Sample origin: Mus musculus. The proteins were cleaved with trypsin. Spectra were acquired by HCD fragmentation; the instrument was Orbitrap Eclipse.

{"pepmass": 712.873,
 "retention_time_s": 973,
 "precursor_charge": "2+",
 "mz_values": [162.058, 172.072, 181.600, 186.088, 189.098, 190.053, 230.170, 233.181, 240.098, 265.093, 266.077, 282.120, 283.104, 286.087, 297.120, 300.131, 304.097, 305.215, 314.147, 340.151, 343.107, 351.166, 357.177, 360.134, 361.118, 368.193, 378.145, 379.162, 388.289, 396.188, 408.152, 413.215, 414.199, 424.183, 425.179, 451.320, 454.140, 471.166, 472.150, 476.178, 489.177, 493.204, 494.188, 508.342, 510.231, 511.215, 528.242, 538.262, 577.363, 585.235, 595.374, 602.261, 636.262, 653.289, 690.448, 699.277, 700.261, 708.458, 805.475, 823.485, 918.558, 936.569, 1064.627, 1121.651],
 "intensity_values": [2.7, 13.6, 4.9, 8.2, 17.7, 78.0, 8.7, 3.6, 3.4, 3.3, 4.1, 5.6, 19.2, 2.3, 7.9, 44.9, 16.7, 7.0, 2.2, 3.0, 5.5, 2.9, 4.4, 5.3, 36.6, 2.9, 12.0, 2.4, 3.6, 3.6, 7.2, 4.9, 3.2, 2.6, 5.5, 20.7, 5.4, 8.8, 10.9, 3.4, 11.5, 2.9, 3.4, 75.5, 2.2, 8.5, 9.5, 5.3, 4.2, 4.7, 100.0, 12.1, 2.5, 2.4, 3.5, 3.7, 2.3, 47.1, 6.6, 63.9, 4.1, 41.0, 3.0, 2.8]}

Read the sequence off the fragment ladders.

From precursor m/z 712.873 and charge 2+, the neutral mass comes to 1423.731 Da.

Series: y; read from: C-terminus; start: water plus a proton (19.018):
y1 451.320: +432.302 = K(+304.21)
y2 508.342: +57.022 = G
y3 595.374: +87.032 = S
y4 708.458: +113.084 = L/I
y5 823.485: +115.027 = D
y6 936.569: +113.084 = L/I
y7 1064.627: +128.058 = Q
y8 1121.651: +57.024 = G
Last y ion to whole peptide (MH+): 303.09 = a stretch that the mass alone does not identify

b series, N-terminal end first, starting from the mass of a proton (1.007):
b1 190.053: +189.046 = M(+15.99) with the terminal +42.01
b2 304.097: +114.044 = N
b3 361.118: +57.021 = G
b4 489.177: +128.059 = Q
b5 602.261: +113.084 = L/I

The peptide that matches is [Acetyl]-M[Oxidation]NGQLDLSGK[TMTpro], with a calculated mass of 1423.730 Da. The ladders do not distinguish L from I.

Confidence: 0.99
Peak annotations: [(451.320, "y1"), (508.342, "y2"), (595.374, "y3"), (708.458, "y4"), (823.485, "y5"), (936.569, "y6"), (1064.627, "y7"), (1121.651, "y8"), (190.053, "b1"), (304.097, "b2"), (361.118, "b3"), (489.177, "b4"), (602.261, "b5"), (577.363, "y3-H2O"), (690.448, "y4-H2O"), (805.475, "y5-H2O"), (918.558, "y6-H2O"), (240.098, "b2-CH4SO"), (286.087, "b2-H2O"), (297.120, "b3-CH4SO"), (343.107, "b3-H2O"), (425.179, "b4-CH4SO"), (471.166, "b4-H2O"), (472.150, "b4-NH3"), (538.262, "b5-CH4SO"), (585.235, "b5-NH3"), (653.289, "b6-CH4SO"), (699.277, "b6-H2O"), (700.261, "b6-NH3"), (162.058, "a1"), (172.072, "int. NG"), (186.088, "int. GQ"), (300.131, "int. NGQ"), (357.177, "int. QLD"), (413.215, "int. NGQL"), (414.199, "int. GQLD"), (305.215, "cleaved tag")]